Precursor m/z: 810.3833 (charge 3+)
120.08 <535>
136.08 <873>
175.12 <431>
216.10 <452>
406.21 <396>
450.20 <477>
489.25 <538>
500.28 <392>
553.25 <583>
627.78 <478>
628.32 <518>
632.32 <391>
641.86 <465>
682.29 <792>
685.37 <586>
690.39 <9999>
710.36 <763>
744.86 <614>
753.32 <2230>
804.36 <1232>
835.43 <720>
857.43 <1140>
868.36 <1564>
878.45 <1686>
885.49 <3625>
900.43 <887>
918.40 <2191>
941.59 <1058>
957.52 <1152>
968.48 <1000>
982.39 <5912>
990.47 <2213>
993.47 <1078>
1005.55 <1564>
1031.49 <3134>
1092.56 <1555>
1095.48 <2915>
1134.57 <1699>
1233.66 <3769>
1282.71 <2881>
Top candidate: SGAYASLNKLEEALNDAEM[Oxidation]C[Carbamidomethyl]VK - near certain, 99%
Elemental formula: C101H165N27O38S2
Theoretical neutral mass: 2428.1250 Da
Share of listed intensity explained: 38%
Cleavages seen: 12 of 21
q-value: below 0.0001
Residues whose order the peaks leave open: S1-A3, Y4-A5, S6-L10, C20-K22
Annotated peaks:
y8 982.39
y9 1095.48
y6 753.32
y17++ 990.47
y8-CH4SO 918.40
b11 1134.57
y7 868.36
b10 1005.55
Y immonium 136.08
y5 682.29
y4 553.25
y4-CH4SO 489.25
b5 450.20
b3 216.10
y3 406.21
b12++ 632.32

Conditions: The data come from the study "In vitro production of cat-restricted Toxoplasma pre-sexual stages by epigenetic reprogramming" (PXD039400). The study's record names Homo sapiens and Toxoplasma gondii RH. Conditions of this sample: strain: RH AP2XII-1 mAID / AP2XI-2 mAID; material: infected human foreskin fibroblast cells; genotype: AP2XII-1 and AP2XI-2 conditional double knockdown (auxin-inducible degron); treatment: indole-3-acetic acid (AP2 depletion); time: 48 h; medium: DMEM with 10% fetal bovine serum. The protease used was trypsin. Acquisition instrument: Q Exactive HF.